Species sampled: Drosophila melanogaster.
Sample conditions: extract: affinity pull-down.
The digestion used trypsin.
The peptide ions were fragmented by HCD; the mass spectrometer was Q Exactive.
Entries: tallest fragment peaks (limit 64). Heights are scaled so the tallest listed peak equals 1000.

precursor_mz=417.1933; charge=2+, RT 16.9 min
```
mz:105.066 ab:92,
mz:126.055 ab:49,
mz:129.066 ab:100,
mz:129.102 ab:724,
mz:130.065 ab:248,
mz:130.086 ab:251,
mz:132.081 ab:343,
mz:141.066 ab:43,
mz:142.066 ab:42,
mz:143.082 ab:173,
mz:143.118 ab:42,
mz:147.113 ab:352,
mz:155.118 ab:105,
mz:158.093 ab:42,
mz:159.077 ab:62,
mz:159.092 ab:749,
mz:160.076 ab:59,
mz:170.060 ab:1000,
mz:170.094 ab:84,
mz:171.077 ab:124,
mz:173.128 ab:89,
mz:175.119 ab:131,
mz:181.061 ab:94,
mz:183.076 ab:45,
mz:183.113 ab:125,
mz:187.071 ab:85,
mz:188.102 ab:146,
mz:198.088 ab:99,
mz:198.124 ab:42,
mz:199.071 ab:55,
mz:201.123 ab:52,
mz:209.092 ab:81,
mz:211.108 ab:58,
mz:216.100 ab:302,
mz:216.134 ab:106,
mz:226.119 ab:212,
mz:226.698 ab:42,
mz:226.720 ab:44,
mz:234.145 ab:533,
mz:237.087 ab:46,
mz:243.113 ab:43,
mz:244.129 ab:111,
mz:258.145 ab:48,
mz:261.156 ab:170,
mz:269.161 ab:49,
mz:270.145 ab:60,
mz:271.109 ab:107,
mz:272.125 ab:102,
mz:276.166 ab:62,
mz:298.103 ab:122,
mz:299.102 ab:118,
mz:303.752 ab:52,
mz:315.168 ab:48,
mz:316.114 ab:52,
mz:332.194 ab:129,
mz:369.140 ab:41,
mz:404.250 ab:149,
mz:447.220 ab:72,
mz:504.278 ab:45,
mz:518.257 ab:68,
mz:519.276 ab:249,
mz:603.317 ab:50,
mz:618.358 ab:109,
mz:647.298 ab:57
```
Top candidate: WEADANK
Certainty: 0.99
Formula: C36H52N10O13
Monoisotopic mass: 832.3715 Da
Cleavages seen: 6 of 6
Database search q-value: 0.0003
Protein match: GH25425p (Dmel\CG6180, Q9VK60)
Residues: 127-133
Species: Drosophila melanogaster
Measured neutral mass: 832.372 Da
Order not shown by the fragments: none
Marked peaks:
129.102	y1-H2O+
130.086	y1-NH3+
147.113	y1+
159.092	immonium W
244.129	y2-NH3+
261.156	y2+
298.103	int. EAD-H2O
315.168	y3-NH3+
316.114	int. EAD
332.194	y3+
447.220	y4+
518.257	y5+
647.298	y6+